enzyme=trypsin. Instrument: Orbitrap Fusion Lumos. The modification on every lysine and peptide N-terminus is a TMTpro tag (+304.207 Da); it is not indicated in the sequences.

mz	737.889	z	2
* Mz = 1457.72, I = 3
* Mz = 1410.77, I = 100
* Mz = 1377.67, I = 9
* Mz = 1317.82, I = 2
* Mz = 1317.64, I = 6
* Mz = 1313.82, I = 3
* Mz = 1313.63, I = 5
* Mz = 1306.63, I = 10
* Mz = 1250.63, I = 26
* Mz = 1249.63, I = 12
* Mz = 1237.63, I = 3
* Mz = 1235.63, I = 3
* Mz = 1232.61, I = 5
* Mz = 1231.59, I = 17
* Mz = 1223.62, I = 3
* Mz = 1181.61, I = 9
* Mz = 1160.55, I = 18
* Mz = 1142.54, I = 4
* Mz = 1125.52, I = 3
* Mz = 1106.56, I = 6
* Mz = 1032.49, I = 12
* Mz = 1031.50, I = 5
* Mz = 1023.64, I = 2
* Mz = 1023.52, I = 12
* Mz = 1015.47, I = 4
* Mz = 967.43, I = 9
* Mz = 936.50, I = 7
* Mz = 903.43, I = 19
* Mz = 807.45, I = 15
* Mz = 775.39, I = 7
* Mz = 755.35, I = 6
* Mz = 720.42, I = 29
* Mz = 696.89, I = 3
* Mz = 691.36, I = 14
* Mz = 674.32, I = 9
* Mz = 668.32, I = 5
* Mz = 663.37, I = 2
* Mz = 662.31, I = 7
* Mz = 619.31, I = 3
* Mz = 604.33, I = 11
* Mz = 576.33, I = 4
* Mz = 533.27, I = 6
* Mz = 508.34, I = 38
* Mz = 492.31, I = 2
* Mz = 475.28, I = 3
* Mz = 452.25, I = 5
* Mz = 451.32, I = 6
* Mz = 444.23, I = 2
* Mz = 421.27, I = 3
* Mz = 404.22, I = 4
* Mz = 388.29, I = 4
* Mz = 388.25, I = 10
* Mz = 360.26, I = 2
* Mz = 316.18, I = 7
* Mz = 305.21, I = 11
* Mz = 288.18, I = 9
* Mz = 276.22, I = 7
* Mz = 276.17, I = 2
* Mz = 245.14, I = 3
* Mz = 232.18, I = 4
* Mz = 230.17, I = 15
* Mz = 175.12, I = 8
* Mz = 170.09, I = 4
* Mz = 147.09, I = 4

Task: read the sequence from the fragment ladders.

Precursor record: m/z 737.889 | charge 2+ | neutral mass 1473.763 Da.

y ladder from the C-terminus, baseline water + proton = 19.018:
y1 451.32: +432.30 = K(+304.21)
y2 508.34: +57.02 = G
y4 720.42: +212.08 = a gap that fits D + P (order open)
y5 807.45: +87.03 = S
y6 936.50: +129.05 = E
y7 1023.52: +87.02 = S
Intact peptide (MH+) less the final y ion: 451.25 = M(+15.99) with the terminal +304.21

Beginning at a proton (1.007), read the b ions from the N-terminus:
b1 452.25: +451.24 = M(+15.99) with the terminal +304.21
b3 668.32: +216.07 = a gap that fits D + T, or E + S (order open)
b4 755.35: +87.03 = S
b6 967.43: +212.08 = a gap that fits D + P (order open)
Delta (MH+ - H2O - last b): 489.33 = a gap that fits G + K(+304.21) (order open)

Sequence with mass gaps: M(+15.99)SES(212.08 Da)GK.

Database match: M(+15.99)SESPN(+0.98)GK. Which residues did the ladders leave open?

212.08: PN(+0.98), 212.080 by calculation
Peptide mass: 1473.763 Da (calculated).

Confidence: 0.99
Fragment annotation: 305.21 (intact tag), 451.32 (y1), 452.25 (b1), 475.28 (b2-64), 508.34 (y2), 604.33 (b3-64), 668.32 (b3), 691.36 (b4-64), 720.42 (y4), 755.35 (b4), 807.45 (y5), 903.43 (b6-64), 936.50 (y6), 967.43 (b6), 1023.52 (y7)